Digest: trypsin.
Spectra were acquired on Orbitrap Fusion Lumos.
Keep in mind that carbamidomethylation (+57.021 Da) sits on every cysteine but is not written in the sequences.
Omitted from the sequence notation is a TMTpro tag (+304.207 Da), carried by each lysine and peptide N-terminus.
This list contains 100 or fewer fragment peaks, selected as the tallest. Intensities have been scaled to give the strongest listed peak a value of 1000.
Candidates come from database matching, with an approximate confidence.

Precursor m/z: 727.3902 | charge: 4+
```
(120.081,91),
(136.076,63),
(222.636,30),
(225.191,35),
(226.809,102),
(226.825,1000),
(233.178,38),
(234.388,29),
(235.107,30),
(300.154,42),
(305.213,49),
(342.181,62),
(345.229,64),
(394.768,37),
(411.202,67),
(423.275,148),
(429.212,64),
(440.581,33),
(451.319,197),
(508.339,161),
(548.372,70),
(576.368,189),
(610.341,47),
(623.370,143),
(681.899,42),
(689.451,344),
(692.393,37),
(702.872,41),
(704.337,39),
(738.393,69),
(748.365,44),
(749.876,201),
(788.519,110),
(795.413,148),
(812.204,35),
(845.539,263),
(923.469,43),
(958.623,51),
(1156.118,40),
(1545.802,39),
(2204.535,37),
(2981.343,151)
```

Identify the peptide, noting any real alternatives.
GTLLVGLEGTYPPFSFQGDDGK
Chance of being right: 0.99

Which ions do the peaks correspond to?
120.08 = immonium F; 136.08 = immonium Y; 235.11 = int(FS); 300.15 = int(GLE); 305.21 = whole tag; 342.18 = int(PPF); 429.21 = int(PPFS); 451.32 = y1; 508.34 = y2; 548.37 = a3; 576.37 = b3; 623.37 = y3; 689.45 = b4; 704.34 = int(PPFSFQ); 738.39 = y4; 749.88 = y11^2; 788.52 = b5; 795.41 = y5; 845.54 = b6; 923.47 = y6; 958.62 = b7

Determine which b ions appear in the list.
b3, b4, b5, b6 and b7.

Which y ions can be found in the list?
y1, y2, y3, y4, y5, y6 and y11.

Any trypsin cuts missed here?
There are none.